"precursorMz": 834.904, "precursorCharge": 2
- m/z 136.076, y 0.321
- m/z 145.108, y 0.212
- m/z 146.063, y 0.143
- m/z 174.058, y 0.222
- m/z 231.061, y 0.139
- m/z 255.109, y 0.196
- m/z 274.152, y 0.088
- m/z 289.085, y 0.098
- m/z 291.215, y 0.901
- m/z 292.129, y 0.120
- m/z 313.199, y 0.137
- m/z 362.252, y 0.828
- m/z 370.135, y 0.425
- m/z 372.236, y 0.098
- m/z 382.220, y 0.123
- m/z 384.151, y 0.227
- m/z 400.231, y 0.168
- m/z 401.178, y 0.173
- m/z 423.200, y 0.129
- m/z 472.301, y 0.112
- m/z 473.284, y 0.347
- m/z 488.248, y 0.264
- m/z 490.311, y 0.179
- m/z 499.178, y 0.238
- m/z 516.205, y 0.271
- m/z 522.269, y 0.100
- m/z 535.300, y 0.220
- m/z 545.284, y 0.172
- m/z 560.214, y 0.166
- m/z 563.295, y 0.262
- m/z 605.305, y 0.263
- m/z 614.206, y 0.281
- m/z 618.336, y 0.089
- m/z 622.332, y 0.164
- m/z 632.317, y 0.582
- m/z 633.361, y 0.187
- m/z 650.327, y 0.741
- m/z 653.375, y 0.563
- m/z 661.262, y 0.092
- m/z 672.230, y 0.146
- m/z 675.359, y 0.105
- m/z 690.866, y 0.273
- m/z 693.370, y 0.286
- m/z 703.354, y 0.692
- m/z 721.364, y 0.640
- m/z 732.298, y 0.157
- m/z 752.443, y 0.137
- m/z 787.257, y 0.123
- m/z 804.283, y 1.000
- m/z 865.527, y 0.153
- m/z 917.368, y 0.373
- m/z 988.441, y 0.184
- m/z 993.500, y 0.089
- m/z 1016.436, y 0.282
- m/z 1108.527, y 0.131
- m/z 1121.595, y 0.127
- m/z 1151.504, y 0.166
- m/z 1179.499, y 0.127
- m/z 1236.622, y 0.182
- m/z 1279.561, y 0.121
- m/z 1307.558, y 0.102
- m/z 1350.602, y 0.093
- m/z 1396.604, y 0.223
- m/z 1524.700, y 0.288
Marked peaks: 291.215 (y1 +K[+144.1021]); 362.252 (y2 +A); 490.311 (y3 +Q); 653.375 (y4 +Y); 752.443 (y5 +V); 865.527 (y6 +L); 690.866 (y10 2+); 174.058 (b1 +[+42.0106]-M); 289.085 (b2 +D); 560.214 (b4 +DR); 804.283 (b6 +ED); 917.368 (b7 +L); 1016.436 (b8 +V); 1179.499 (b9 +Y); 1307.558 (b10 +Q); 472.301 (y3-H2O); 473.284 (y3-NH3); 672.230 (b5-NH3); 787.257 (b6-NH3); 146.063 (a1); 988.441 (a8); 1151.504 (a9); 1279.561 (a10); 231.061 (internal-DD); 292.129 (internal-YQ); 401.178 (internal-DRE); 516.205 (internal-DDRE); 136.076 (Y immonium); 145.108 (cleaved tag)
Proposed peptide: [+42.0106]-MDDREDLVYQAK[+144.1021]
Certainty: confident
Elemental formula: C68[13C]3H113N18[15N]O25S | Cleavages seen: 9 of 11 | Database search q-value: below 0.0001 | Taxon: Mus musculus | Measured neutral mass: 1667.793 Da

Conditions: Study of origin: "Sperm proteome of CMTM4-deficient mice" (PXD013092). organism=Mus musculus. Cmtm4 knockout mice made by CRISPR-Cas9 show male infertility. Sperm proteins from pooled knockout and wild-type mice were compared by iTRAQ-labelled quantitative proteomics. Recorded for this sample: material: sperm; itraq mix: Cmtm4 knockout and wild type. The digestion used trypsin. Note that the instrument was Q Exactive.